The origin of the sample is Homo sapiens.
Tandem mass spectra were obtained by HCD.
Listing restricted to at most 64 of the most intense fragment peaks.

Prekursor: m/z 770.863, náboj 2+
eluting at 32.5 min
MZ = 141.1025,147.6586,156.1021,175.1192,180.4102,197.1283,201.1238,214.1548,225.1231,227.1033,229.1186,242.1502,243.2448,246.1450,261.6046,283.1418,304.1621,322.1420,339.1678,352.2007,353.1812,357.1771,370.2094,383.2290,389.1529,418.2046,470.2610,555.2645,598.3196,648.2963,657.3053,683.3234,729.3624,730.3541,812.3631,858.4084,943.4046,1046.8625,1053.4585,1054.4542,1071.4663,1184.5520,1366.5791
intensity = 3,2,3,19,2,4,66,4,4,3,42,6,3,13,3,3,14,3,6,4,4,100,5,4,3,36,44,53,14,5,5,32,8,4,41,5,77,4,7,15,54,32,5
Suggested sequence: DIQLQMEQHNER (0.99)
PTMs: none; Elemental formula: C62H101N21O23S; Theoretical neutral mass: 1539.7100 Da; Cleavages seen: 10 of 11; Taxon: Homo sapiens; Observed mass: 1539.711 Da
Annotation: b3 at 357.18; y7 at 943.40; a2 at 201.12; y8 at 1071.47; y4 at 555.26; b4 at 470.26; b2 at 229.12; y6 at 812.36; y3 at 418.20; y5 at 683.32; y9 at 1184.55; y1 at 175.12; y2 at 304.16; b5 at 598.32; b6 at 729.36; y8-H2O at 1053.46; int IQ at 242.15; b3-H2O at 339.17; int QLQ at 370.21; b7 at 858.41; y10-NH3(2+) at 648.30; int IQ-CO at 214.15